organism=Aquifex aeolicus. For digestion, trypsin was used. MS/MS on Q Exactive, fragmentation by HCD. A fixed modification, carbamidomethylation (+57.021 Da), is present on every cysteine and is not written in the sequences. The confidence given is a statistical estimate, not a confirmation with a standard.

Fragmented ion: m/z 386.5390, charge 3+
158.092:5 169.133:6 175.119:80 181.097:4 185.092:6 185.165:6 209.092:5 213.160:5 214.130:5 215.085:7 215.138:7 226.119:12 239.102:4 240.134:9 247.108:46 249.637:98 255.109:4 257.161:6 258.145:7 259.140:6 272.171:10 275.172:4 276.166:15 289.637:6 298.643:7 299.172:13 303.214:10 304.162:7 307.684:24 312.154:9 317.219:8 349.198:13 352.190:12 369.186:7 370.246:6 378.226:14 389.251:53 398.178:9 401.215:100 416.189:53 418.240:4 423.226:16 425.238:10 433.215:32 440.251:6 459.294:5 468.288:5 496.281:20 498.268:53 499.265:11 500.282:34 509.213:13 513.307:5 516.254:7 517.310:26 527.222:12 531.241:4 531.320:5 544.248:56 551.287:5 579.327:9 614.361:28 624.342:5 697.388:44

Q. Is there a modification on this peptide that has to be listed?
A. No modifications to list.

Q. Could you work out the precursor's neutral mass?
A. Computed: 1156.595 Da. Method: (m/z − 1.00728) × 3.

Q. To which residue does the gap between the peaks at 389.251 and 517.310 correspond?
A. Between the peaks lies a gap of 128.059, matching glutamine (Q), for which the residue mass is 128.059.

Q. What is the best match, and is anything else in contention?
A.
1) GRSDQPQLTR | 99%

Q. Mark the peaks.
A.
m/z 175.12: y1
m/z 276.17: y2
m/z 389.25: y3
m/z 517.31: y4
m/z 614.36: y5
m/z 307.68: y5++
m/z 214.13: b2
m/z 416.19: b4
m/z 544.25: b5
m/z 158.09: y1-NH3
m/z 259.14: y2-NH3
m/z 500.28: y4-NH3
m/z 299.17: y5-NH3++
m/z 398.18: b4-H2O
m/z 527.22: b5-NH3
m/z 433.22: b8-NH3++
m/z 516.25: a5
m/z 215.14: LT internal
m/z 226.12: QP internal
m/z 440.25: PQLT internal

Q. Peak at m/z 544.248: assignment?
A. m/z 544.248 is assigned as b5, that is, the first 5 residues (GRSDQ), charge 1+.

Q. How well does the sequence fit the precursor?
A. The theoretical value, m/z 386.5389, yields a relative error of +0.2 ppm.

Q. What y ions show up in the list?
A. y1, y2, y3, y4 and y5.